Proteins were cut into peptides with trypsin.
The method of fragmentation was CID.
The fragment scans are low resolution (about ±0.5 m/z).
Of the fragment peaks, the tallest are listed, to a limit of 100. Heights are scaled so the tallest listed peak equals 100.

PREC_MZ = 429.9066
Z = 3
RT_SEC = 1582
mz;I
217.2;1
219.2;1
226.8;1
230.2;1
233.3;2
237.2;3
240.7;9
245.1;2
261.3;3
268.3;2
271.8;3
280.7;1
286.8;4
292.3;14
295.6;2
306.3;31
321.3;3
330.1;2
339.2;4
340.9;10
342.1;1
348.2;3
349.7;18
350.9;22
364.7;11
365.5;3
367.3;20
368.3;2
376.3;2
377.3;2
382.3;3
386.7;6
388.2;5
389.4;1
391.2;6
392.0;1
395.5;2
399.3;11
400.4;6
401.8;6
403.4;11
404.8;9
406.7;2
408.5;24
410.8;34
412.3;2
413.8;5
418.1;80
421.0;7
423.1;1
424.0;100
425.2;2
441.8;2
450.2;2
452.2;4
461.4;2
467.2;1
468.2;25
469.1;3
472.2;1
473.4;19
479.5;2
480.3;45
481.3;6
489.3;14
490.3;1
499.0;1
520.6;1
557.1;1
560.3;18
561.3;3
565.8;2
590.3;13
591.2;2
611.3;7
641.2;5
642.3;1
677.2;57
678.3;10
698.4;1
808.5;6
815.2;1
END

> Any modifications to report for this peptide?
Yes, record a TMT 6/10/11-plex tag on the N-terminus.

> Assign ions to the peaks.
424.0 -> prec-H2O³⁺, 677.2 -> y6, 480.3 -> b2, 306.3 -> b3²⁺, 367.3 -> b1, 349.7 -> b4²⁺, 489.3 -> y4, 590.3 -> y5, 340.9 -> b4-H2O²⁺, 678.3 -> y6 13C, 240.7 -> b2²⁺, 404.8 -> y7²⁺, 611.3 -> b3, 481.3 -> b2 13C, 808.5 -> y7, 388.2 -> y3, 461.4 -> y8²⁺, 295.6 -> y5²⁺, 591.2 -> y5 13C, 368.3 -> b1 13C, 490.3 -> y4 13C, 389.4 -> y3 13C

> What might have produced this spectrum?
1) (tmt)-HIMSTTNVR: 99%

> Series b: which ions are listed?
b1, b2, b3 and b4.

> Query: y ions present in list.
y3, y4, y5, y6, y7 and y8.

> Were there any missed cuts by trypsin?
No.